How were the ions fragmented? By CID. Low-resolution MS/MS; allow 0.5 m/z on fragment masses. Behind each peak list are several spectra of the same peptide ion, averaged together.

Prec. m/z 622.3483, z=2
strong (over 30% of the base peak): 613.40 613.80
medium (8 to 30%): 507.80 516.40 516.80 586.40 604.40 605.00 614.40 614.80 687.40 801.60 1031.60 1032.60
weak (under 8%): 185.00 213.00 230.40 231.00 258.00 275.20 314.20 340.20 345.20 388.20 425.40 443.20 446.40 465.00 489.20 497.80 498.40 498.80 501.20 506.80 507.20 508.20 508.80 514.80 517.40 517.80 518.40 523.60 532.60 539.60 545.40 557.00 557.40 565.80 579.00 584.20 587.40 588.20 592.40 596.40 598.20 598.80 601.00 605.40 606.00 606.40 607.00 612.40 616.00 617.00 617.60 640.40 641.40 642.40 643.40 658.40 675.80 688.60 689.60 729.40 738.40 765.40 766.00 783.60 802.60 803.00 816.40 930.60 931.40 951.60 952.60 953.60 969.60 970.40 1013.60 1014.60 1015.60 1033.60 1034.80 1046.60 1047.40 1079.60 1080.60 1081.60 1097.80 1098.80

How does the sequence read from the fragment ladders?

Precursor m/z 622.3483 at 2+ works out to 1242.682 Da neutral mass.

y-ion ladder, read starting at the C-terminus, from H2O plus a proton (19.018):
y2 275.20: +256.18 = a gap consistent with K/Q + K/Q
y3 388.20: +113.00 = L/I
y5 586.40: +198.20 = a gap that fits P + T, or V + V (order open)
y6 687.40: +101.00 = T
y7 801.60: +114.20 = N
y8 930.60: +129.00 = E
y9 1031.60: +101.00 = T
Remainder from the last y ion to MH+: 212.09 = a gap that fits D + P, or L/I + V (order open)

The b ions, taken from the N-terminus, build up from a proton (1.007):
b 314.20: +313.19 = an open gap
b 443.20: +129.00 = E
b 557.40: +114.20 = N
b 658.40: +101.00 = T
b 969.60: +311.20 = an open gap
Mass difference, last b ion to MH+ minus H2O: 256.08 = a gap consistent with K/Q + K/Q

So far the sequence reads <212.09>TENT<198.20>L<256.18>, with masses in place of the unread parts. Mass does not tell L from I, so L stands for either.

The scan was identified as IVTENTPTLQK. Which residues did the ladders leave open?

IV accounts for the 212.09 gap (calc. 212.152).
PT accounts for the 198.20 gap (calc. 198.100).
QK accounts for the 256.18 gap (calc. 256.154).
The peptide's calculated mass is 1242.682 Da.

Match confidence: 99%
Assigned peaks:
| m/z | ion |
|---|---|
| 613.40 | precursor-H2O^2 |
| 1031.60 | y(9) |
| 516.40 | y(9)^2 |
| 1032.60 | y(9) iso1 |
| 586.40 | y(5) |
| 801.60 | y(7) |
| 687.40 | y(6) |
| 587.40 | y(5) iso1 |
| 802.60 | y(7) iso1 |
| 658.40 | b(6) |
| 557.40 | b(5) |
| 951.60 | b(9)-H2O |
| 969.60 | b(9) |
| 1013.60 | y(9)-H2O |
| 641.40 | b(6)-NH3 |
| 388.20 | y(3) |
| 640.40 | b(6)-H2O |
| 930.60 | y(8) |
| 1079.60 | b(10)-H2O |
| 688.60 | y(6) iso1 |
| 275.20 | y(2) |
| 970.40 | b(9) iso1 |
| 314.20 | b(3) |
| 738.40 | b(7)-NH3 |
| 443.20 | b(4) |